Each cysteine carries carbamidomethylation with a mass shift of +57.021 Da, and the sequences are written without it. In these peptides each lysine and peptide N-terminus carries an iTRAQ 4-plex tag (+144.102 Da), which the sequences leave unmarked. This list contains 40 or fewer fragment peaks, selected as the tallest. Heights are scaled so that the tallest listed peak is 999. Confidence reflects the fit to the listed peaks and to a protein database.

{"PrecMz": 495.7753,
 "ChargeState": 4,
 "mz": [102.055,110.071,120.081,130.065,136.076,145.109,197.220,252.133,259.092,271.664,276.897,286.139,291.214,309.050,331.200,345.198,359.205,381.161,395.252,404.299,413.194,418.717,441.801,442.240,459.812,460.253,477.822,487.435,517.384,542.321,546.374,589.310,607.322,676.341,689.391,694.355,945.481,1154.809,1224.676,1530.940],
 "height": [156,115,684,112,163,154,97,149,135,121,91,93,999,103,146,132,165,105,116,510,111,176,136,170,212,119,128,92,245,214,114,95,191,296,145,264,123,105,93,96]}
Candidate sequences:
1) DVTFSPATIEEELIK 99%
Formula: C84[13C]6H146N18[15N]2O29; Theoretical neutral mass: 1979.0707 Da; Error: +0.7 ppm; Share of listed intensity explained: 58%; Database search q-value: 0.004; Protein match: Mesencephalic astrocyte-derived neurotrophic factor (Manf, Q9CXI5); Protein positions: 45-59; Taxon: Mus musculus; Measured neutral mass: 1979.072 Da
Peaks accounted for: 102.055: Imm-E, 120.081: Imm-F, 145.109: whole tag, 259.092: int EE, 291.214: y1, 359.205: b2, 404.299: y2, 442.240: b3-H2O, 460.253: b3, 517.384: y3, 589.310: b4-H2O, 607.322: b4, 676.341: b5-H2O, 694.355: b5, 945.481: b8-H2O

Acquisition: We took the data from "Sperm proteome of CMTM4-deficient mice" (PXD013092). Source species: Mus musculus. Proteins were digested with trypsin. The peptides were measured on Q Exactive.